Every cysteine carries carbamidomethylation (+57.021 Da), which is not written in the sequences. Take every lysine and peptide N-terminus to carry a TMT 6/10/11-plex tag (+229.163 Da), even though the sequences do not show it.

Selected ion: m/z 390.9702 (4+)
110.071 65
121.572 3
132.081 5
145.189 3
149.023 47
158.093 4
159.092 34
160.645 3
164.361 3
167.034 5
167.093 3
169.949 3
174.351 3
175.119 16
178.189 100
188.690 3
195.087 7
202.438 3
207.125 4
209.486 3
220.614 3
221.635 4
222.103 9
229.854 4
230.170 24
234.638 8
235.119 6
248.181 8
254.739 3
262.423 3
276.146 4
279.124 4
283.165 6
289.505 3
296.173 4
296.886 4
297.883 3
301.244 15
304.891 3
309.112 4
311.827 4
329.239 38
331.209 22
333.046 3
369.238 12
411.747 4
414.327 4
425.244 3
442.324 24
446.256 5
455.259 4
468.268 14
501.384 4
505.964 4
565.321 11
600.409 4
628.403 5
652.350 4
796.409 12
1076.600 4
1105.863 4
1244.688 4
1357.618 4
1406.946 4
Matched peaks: {"175.12": "y1", "331.21": "y3", "468.27": "y4", "234.64": "y4++", "565.32": "y5", "283.17": "y5++", "652.35": "y6", "796.41": "y8", "311.83": "y9+++", "329.24": "b1", "442.32": "b2", "628.40": "b3", "411.75": "b5++", "455.26": "b6++", "158.09": "y1-NH3", "446.26": "b6-H2O++", "301.24": "a1", "414.33": "a2", "600.41": "a3", "167.09": "internal HG-CO", "195.09": "internal HG", "207.13": "internal PH-CO", "235.12": "internal PH", "110.07": "imm H", "159.09": "imm W", "230.17": "whole tag"}
Peptide: VIWHGSSPHGVR
Certainty: high
Modifications: only the fixed ones
Elemental formula: C68[13C]4H110N21[15N]O17
Theoretical neutral mass: 1559.8524 Da
Intensity explained: 54%
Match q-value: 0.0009
Protein: Collagen alpha-1(XV) chain (COL15A1, P39059)
Protein's organism: Homo sapiens
Stretches of unproven order: G10-V11

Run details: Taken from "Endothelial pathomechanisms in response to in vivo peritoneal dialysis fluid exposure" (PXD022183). organism=Homo sapiens. Protein cleavage by trypsin. Instrument: Q Exactive (fragmentation by HCD).